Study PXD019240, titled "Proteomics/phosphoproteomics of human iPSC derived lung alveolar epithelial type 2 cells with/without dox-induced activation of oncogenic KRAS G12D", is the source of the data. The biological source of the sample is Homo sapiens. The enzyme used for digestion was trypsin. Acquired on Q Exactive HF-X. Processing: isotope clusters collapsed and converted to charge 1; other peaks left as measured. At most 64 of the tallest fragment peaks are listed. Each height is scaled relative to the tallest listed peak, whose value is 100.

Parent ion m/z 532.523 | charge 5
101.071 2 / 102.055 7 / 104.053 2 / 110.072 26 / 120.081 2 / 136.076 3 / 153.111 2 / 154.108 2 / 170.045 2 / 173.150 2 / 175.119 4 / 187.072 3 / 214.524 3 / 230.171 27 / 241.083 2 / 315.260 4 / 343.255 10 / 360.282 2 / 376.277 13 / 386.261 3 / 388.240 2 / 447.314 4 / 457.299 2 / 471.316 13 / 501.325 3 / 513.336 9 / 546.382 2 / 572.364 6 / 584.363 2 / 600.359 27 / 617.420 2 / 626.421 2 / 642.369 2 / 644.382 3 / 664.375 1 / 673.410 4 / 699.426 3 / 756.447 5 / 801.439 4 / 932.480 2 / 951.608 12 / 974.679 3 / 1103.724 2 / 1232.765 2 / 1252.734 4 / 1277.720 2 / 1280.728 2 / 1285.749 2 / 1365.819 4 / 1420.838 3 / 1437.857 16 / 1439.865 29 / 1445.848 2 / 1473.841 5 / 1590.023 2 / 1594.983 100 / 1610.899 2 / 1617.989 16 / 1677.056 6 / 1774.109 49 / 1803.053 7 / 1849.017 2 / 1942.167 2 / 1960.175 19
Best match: [+229.1629]-IQEVGEPSK[+229.1629]EEK[+229.1629]AVAK[+229.1629] (99%)
Mods: a TMT 6/10/11-plex tag on the N-terminus, a TMT 6/10/11-plex tag on K9, a TMT 6/10/11-plex tag on K12 and a TMT 6/10/11-plex tag on K16
Theoretical neutral mass: 2657.5775 Da
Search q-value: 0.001
Organism: Homo sapiens
Fragment assignments:
101.071 2 [immonium Q] / 102.055 7 [immonium E] / 104.053 2 [?] / 110.072 26 [?] / 120.081 2 [?] / 136.076 3 [?] / 153.111 2 [?] / 154.108 2 [?] / 170.045 2 [?] / 173.150 2 [?] / 175.119 4 [?] / 187.072 3 [?] / 214.524 3 [?] / 230.171 27 [tag ion] / 241.083 2 [?] / 315.260 4 [a1] / 343.255 10 [b1] / 360.282 2 [?] / 376.277 13 [y1] / 386.261 3 [?] / 388.240 2 [?] / 447.314 4 [y2] / 457.299 2 [?] / 471.316 13 [b2] / 501.325 3 [?] / 513.336 9 [?] / 546.382 2 [y3] / 572.364 6 [a3] / 584.363 2 [?] / 600.359 27 [b3] / 617.420 2 [y4] / 626.421 2 [?] / 642.369 2 [?] / 644.382 3 [?] / 664.375 1 [?] / 673.410 4 [?] / 699.426 3 [b4] / 756.447 5 [b5] / 801.439 4 [?] / 932.480 2 [?] / 951.608 12 [?] / 974.679 3 [y5] / 1103.724 2 [y6] / 1232.765 2 [y7] / 1252.734 4 [?] / 1277.720 2 [?] / 1280.728 2 [?] / 1285.749 2 [?] / 1365.819 4 [?] / 1420.838 3 [?] / 1437.857 16 [?] / 1439.865 29 [?] / 1445.848 2 [?] / 1473.841 5 [?] / 1590.023 2 [y8] / 1594.983 100 [?] / 1610.899 2 [?] / 1617.989 16 [?] / 1677.056 6 [y9] / 1774.109 49 [y10] / 1803.053 7 [?] / 1849.017 2 [?] / 1942.167 2 [y12-H2O] / 1960.175 19 [y12]